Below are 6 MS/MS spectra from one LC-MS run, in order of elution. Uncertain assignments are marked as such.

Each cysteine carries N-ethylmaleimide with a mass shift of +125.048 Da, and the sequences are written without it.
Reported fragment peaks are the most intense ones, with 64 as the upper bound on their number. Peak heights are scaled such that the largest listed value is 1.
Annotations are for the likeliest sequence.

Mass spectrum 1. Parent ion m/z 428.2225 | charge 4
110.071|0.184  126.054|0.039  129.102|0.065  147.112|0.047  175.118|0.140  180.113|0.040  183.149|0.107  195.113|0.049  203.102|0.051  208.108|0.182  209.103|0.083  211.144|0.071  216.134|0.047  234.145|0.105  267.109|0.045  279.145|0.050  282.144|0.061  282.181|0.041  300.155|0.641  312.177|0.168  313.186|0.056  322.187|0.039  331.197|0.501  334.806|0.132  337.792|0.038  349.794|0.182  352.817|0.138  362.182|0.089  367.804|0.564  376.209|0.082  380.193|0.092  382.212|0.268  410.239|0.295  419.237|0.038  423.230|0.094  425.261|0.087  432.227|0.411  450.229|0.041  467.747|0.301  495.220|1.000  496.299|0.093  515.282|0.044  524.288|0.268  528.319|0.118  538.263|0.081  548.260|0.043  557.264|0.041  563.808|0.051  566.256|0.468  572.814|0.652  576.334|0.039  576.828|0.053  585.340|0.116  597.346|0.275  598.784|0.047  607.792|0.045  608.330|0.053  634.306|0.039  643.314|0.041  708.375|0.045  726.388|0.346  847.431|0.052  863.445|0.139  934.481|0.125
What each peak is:
| m/z | ion |
|---|---|
| 175.12 | y1 +R |
| 312.18 | y2 +H |
| 425.26 | y3 +I |
| 496.30 | y4 +A |
| 597.35 | y5 +T |
| 726.39 | y6 +E |
| 863.45 | y7 +H |
| 432.23 | y7^2 |
| 934.48 | y8 +A |
| 467.75 | y8^2 |
| 524.29 | y9^2 +L |
| 572.81 | y10^2 +P |
| 382.21 | y10^3 |
| 608.33 | y11^2 +A |
| 380.19 | b4 |
| 495.22 | b5 +D |
| 566.26 | b6 +A |
| 847.43 | b9 +PLA |
| 557.26 | b11^2 +HE |
| 607.79 | b12^2 +T |
| 643.31 | b13^2 +A |
| 708.38 | y6-H2O |
| 515.28 | y9-H2O^2 |
| 563.81 | y10-H2O^2 |
| 208.11 | b2-H2O |
| 279.15 | b3-H2O |
| 362.18 | b4-H2O |
| 548.26 | b11-H2O^2 |
| 598.78 | b12-H2O^2 |
| 634.31 | b13-H2O^2 |
| 538.26 | a6 |
| 183.15 | int. PL-CO |
| 209.10 | int. AH |
| 211.14 | int. PL |
| 267.11 | int. HE |
| 282.18 | int. APL |
| 322.19 | int. LAH |
| 419.24 | int. PLAH |
| 110.07 | immonium H |
First choice: QPAT[-18.0106]DAPLAHETAIHR
Confidence: likely, 70%
Next best: QPATD[-18.0106]APLAHETAIHR - unlikely, 15%; none of these - unlikely, 15%

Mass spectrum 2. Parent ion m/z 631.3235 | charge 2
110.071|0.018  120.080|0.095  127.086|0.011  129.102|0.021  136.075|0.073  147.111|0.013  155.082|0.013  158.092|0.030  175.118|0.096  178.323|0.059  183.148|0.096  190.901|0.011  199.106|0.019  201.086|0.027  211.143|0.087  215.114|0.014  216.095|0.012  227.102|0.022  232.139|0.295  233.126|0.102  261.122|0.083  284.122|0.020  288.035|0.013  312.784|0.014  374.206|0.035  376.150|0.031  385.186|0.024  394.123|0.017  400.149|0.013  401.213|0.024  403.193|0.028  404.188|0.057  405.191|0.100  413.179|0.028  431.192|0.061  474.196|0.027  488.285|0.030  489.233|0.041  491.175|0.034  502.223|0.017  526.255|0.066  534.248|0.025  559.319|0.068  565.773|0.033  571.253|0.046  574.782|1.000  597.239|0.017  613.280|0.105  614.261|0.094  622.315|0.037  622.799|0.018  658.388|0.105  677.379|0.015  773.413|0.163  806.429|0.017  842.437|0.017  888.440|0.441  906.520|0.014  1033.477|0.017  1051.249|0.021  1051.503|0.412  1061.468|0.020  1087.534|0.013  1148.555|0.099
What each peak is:
| m/z | ion |
|---|---|
| 175.12 | y1 +R |
| 488.29 | y4 +ALE |
| 559.32 | y5 +A |
| 658.39 | y6 +V |
| 773.41 | y7 +D |
| 888.44 | y8 +N[+0.9840] |
| 1051.50 | y9 +Y |
| 526.26 | y9^2 |
| 1148.56 | y10 +P |
| 574.78 | y10^2 |
| 211.14 | b2 +IP |
| 374.21 | b3 +Y |
| 489.23 | b4 +N[+0.9840] |
| 1087.53 | b10 |
| 158.09 | y1-NH3 |
| 565.77 | y10-H2O^2 |
| 183.15 | a2 |
| 622.32 | precursor-H2O^2 |
| 233.13 | int. PY-CO |
| 261.12 | int. PY |
| 376.15 | int. PYN[+0.9840] |
| 394.12 | int. YN[+0.9840]D |
| 491.18 | int. PYN[+0.9840]D |
| 136.08 | immonium Y |
First choice: IPYN[+0.9840]DVAALER
Confidence: confident, 99%
Calculated mass: 1260.6350 Da
Precursor mass error: -2.0 ppm
Backbone bonds with an ion: 8 of 10

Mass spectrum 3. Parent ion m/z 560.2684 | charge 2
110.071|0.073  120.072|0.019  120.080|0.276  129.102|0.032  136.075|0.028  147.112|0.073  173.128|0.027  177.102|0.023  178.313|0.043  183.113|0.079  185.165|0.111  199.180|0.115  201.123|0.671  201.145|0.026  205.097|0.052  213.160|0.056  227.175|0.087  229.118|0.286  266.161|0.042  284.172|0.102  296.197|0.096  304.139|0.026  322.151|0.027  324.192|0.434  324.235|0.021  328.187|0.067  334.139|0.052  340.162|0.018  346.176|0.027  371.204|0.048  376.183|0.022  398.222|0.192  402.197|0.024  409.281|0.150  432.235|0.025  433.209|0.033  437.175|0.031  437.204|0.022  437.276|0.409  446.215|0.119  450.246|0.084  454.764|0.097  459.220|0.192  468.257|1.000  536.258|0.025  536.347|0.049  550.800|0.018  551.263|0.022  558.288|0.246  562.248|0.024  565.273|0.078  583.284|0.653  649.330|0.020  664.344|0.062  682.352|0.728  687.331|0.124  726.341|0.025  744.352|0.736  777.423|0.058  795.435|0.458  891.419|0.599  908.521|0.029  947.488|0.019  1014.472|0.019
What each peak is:
| m/z | ion |
|---|---|
| 147.11 | y1 +K |
| 402.20 | y4 +DGT[-18.0106] |
| 459.22 | y5 +G |
| 558.29 | y6 +V |
| 687.33 | y7 +E |
| 744.35 | y8 +G |
| 891.42 | y9 +F |
| 446.22 | y9^2 |
| 229.12 | b2 +DL |
| 376.18 | b3 +F |
| 433.21 | b4 +G |
| 562.25 | b5 +E |
| 129.10 | y1-H2O |
| 726.34 | y8-H2O |
| 437.20 | y9-H2O^2 |
| 201.12 | a2 |
| 551.26 | precursor-H2O^2 |
| 334.14 | int. FGE |
| 120.08 | immonium F |
First choice: DLFGEVGDGT[-18.0106]K
Confidence: possible, 50%
Next best: DLFGEVGD[-18.0106]GTK - possible, 40%

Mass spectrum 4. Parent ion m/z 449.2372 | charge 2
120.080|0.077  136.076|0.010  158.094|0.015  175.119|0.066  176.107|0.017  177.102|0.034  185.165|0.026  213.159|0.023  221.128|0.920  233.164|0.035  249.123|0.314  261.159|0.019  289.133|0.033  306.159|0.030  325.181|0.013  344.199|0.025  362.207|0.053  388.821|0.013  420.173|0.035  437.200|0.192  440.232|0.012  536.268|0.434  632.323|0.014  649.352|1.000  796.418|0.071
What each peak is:
| m/z | ion |
|---|---|
| 175.12 | y1 +R |
| 306.16 | y2 +M |
| 437.20 | y3 +M |
| 536.27 | y4 +V |
| 649.35 | y5 +L |
| 325.18 | y5^2 |
| 796.42 | y6 +F |
| 249.12 | b2 +TF |
| 362.21 | b3 +L |
| 158.09 | y1-NH3 |
| 289.13 | y2-NH3 |
| 420.17 | y3-NH3 |
| 632.32 | y5-NH3 |
| 344.20 | b3-H2O |
| 221.13 | a2 |
| 440.23 | precursor-H2O^2 |
| 185.17 | int. LV-CO |
| 213.16 | int. LV |
| 233.16 | int. FL-CO |
| 261.16 | int. FL |
| 120.08 | immonium F |
First choice: TFLVMMR
Confidence: confident, 99%
Calculated mass: 896.4612 Da
Precursor mass error: -1.5 ppm
Backbone bonds with an ion: 6 of 6

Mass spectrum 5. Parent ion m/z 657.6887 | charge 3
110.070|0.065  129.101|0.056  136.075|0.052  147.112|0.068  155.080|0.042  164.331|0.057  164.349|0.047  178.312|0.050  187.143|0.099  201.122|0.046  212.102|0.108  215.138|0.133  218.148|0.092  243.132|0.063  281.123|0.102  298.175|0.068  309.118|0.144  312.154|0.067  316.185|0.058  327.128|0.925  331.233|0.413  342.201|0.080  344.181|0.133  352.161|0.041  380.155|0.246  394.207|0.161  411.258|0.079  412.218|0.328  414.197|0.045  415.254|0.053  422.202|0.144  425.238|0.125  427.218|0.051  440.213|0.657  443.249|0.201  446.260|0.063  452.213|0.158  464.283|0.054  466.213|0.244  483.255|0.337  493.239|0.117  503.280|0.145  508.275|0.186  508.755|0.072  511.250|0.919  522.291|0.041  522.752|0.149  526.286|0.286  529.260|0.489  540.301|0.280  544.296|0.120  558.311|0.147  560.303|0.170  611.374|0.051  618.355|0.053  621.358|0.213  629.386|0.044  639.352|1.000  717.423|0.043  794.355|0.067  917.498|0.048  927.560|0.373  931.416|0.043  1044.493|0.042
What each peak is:
| m/z | ion |
|---|---|
| 618.36 | y6 |
| 717.42 | y7 +V |
| 927.56 | y9 +PL |
| 464.28 | y9^2 |
| 917.50 | y16^2 |
| 794.36 | b6 |
| 931.42 | b7 +H |
| 466.21 | b7^2 |
| 1044.49 | b8 +L |
| 522.75 | b8^2 |
| 110.07 | immonium H |
First choice: HFDH[+15.9949]IQHLPLVSTALAR
Confidence: unlikely, 30%
Next best: none of these - likely, 70%

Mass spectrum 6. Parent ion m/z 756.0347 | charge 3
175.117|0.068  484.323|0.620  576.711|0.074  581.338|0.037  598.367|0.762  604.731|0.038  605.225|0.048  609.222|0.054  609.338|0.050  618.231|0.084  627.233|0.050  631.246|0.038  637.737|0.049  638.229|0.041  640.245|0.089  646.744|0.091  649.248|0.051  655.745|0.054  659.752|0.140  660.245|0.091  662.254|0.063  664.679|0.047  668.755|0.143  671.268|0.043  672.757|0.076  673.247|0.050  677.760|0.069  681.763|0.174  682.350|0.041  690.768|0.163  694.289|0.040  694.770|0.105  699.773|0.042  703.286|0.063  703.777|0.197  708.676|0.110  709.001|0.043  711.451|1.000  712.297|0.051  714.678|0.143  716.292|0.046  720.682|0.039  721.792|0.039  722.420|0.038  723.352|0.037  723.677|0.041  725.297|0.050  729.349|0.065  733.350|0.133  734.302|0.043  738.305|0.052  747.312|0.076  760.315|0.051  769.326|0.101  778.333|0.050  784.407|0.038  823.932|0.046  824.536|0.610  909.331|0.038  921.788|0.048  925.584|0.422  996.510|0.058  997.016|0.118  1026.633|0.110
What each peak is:
| m/z | ion |
|---|---|
| 175.12 | y1 +R |
| 484.32 | y4 +PLV |
| 598.37 | y5 +N |
| 711.45 | y6 +L |
| 824.54 | y7 +L |
| 925.58 | y8 +T |
| 1026.63 | y9 +T |
| 581.34 | y5-NH3 |
First choice: DGTPFTPEQENTTLLNPLVR plus an aluminium ion in place of three protons (+23.958 Da), site not determined
Confidence: possible, 40%
Next best: none of these - possible, 60%

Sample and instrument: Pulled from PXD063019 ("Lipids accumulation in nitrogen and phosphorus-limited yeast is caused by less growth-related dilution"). Species in the dataset: Yarrowia lipolytica and Rhodotorula toruloides. Recorded for this sample: strain: IFO0880; material: cells; method: label-free data-dependent acquisition, Orbitrap Fusion Lumos. Proteins were cut into peptides with trypsin. MS2 fragmentation method: HCD.